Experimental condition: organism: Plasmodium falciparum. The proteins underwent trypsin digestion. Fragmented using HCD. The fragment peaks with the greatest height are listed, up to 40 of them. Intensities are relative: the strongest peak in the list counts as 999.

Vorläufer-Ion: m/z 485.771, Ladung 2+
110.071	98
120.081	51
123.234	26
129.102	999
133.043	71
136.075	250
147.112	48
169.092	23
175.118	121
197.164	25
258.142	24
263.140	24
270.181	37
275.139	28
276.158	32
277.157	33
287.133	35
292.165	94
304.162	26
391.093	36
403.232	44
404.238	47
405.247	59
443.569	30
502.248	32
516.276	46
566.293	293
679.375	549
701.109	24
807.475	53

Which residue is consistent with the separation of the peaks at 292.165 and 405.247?
Between the peaks lies a gap of 113.082, matching leucine or isoleucine (L/I), for which the residue mass is 113.084.

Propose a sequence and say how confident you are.
YKIYVER, probability 99%

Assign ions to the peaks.
175.12	y1
304.16	y2
403.23	y3
566.29	y4
679.38	y5
807.48	y6
404.24	y6++
292.17	b2
405.25	b3
287.13	y2-NH3
275.14	b2-NH3
263.14	int. YV
136.08	immonium Y

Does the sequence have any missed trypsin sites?
Missed after K2; count 1.

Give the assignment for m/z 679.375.
The peak at m/z 679.375 is the ion y5, which here means the last 5 residues (IYVER), charge 1+.

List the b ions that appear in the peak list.
b2 and b3.